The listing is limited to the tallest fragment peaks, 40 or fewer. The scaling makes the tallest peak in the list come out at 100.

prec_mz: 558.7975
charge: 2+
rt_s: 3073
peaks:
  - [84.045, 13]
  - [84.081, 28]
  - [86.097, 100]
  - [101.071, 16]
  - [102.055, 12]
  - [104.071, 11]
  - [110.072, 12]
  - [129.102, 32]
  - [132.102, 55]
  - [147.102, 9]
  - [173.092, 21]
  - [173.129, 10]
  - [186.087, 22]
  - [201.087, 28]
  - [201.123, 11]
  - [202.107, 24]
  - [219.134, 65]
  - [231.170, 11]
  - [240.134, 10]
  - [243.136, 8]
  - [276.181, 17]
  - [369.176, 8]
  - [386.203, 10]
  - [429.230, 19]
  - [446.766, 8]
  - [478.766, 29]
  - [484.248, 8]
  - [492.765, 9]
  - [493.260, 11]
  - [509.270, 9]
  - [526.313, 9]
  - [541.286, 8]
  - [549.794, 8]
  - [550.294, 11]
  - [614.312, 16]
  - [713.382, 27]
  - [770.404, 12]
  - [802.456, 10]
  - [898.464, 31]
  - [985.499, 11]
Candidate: KELQDVGQSL
P(correct): 98%
Close rivals: none close
Molecular formula: C47H81N13O18
Calculated mass: 1115.5823 Da
Mass error: -1.6 ppm
Explained intensity: 62%
Bond coverage: 5 of 9
Species: Homo sapiens
Observed mass: 1115.580 Da
Residues the ladder does not order: K1-D5
Annotation: 86.10 immonium L/I, 219.13 y2+, 132.10 y1+, 898.46 b8+, 84.08 immonium K-NH3, 713.38 b6+, 186.09 int GQ, 614.31 b5+, 101.07 immonium Q, 84.05 immonium E-H2O, 102.06 immonium E, 770.40 b7+, 201.12 y2-H2O+, 985.50 b9+, 550.29 prec-H2O++ isotope, 386.20 y4-H2O+, 240.13 b2-H2O+, 484.25 b9-H2O++, 243.14 int EL, 549.79 prec-H2O++

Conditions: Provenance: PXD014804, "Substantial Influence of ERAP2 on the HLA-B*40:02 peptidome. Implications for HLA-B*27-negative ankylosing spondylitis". Sampled organism(s): Homo sapiens. Sample conditions: strain: HMy2.C1R transfected with HLA-B*40:02; material: B lymphoblastoid cells; extract: HLA class I-bound peptides (W6/32 immunoaffinity, acid elution). Which protease was used? None; the peptides were measured undigested. Tandem mass spectra were obtained on Q Exactive by means of HCD fragmentation.